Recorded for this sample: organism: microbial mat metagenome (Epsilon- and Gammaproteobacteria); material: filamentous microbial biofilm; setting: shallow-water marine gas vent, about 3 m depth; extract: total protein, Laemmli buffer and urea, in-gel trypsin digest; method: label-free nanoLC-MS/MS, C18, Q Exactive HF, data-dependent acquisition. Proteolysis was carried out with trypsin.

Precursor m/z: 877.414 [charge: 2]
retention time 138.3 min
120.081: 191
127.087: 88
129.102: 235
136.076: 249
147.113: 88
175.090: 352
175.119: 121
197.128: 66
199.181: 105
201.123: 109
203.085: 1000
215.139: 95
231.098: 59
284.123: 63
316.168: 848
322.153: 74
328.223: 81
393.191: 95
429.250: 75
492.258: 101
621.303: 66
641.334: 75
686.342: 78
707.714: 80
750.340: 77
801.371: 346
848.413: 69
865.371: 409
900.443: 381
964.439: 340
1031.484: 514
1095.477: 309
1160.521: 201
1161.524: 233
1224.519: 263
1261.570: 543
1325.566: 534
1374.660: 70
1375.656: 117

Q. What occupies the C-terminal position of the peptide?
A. Arginine, symbol R.

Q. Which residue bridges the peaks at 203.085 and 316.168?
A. They sit 113.083 apart, and that matches leucine or isoleucine (L/I) (residue mass 113.084).

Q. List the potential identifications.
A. AMLLTEMVDEEVAM(+15.99)R
How sure: 99%

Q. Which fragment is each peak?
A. {"175.09": "a2", "175.12": "y1", "197.13": "internal LT-H2O", "203.09": "b2", "215.14": "internal LT", "231.10": "internal TE", "316.17": "b3", "322.15": "y2", "328.22": "internal LLT", "393.19": "y3", "429.25": "b4", "492.26": "y4", "621.30": "y5", "641.33": "b6-H2O", "686.34": "y6-CH4SO", "750.34": "y6", "801.37": "y7-CH4SO", "865.37": "y7", "900.44": "y8-CH4SO", "964.44": "y8", "1031.48": "y9-CH4SO", "1095.48": "y9", "1160.52": "y10-CH4SO", "1161.52": "y10-CH4SO M+1", "1224.52": "y10", "1261.57": "y11-CH4SO", "1325.57": "y11", "1374.66": "y12-CH4SO", "1375.66": "y12-CH4SO M+1"}

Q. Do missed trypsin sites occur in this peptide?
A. No, none.

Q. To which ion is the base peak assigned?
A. The peak at m/z 203.085 is b2: the first 2 residues (AM), charge 1+.